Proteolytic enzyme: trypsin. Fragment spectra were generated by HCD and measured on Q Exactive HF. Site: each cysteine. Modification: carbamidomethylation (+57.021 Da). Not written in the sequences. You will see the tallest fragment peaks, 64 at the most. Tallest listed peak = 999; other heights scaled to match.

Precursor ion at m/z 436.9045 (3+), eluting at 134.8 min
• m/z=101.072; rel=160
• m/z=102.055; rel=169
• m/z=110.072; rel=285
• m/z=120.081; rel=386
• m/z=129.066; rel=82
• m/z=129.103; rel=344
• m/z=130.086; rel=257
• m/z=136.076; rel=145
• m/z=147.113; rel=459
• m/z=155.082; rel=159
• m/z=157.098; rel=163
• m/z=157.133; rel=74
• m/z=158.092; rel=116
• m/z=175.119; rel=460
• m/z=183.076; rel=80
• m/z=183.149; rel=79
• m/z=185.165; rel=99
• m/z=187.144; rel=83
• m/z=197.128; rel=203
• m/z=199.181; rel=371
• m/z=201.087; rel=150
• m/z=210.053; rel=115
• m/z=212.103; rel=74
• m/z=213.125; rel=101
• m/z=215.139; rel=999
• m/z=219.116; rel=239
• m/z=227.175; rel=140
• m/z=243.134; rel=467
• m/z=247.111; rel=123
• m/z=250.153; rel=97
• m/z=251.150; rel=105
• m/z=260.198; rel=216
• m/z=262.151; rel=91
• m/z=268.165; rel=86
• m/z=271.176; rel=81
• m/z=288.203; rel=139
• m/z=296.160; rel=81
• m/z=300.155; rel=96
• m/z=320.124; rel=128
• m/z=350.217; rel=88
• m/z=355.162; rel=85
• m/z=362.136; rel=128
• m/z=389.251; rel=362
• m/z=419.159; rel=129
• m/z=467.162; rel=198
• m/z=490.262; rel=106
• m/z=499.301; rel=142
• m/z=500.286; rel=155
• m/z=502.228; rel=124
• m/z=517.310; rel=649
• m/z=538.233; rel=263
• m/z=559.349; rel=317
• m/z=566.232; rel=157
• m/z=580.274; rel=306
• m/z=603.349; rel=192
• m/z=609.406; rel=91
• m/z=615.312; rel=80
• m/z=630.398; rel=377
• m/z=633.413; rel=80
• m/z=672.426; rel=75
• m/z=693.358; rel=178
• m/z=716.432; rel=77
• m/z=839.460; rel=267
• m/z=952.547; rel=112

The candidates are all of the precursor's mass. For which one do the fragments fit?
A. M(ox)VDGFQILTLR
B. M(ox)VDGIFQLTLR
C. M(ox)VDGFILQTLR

C

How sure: high
Identified fragments: 175.119 -> y1, 288.203 -> y2, 389.251 -> y3, 517.310 -> y4, 630.398 -> y5, 247.111 -> b2, 362.136 -> b3, 419.159 -> b4, 566.232 -> b5, 158.092 -> y1-NH3, 271.176 -> y2-NH3, 499.301 -> y4-H2O, 500.286 -> y4-NH3, 250.153 -> y4-H2O++, 355.162 -> b4-CH4SO, 502.228 -> b5-CH4SO, 615.312 -> b6-CH4SO, 219.116 -> a2, 538.233 -> a5, 320.124 -> int DGF, 101.072 -> Q immonium, 120.081 -> F immonium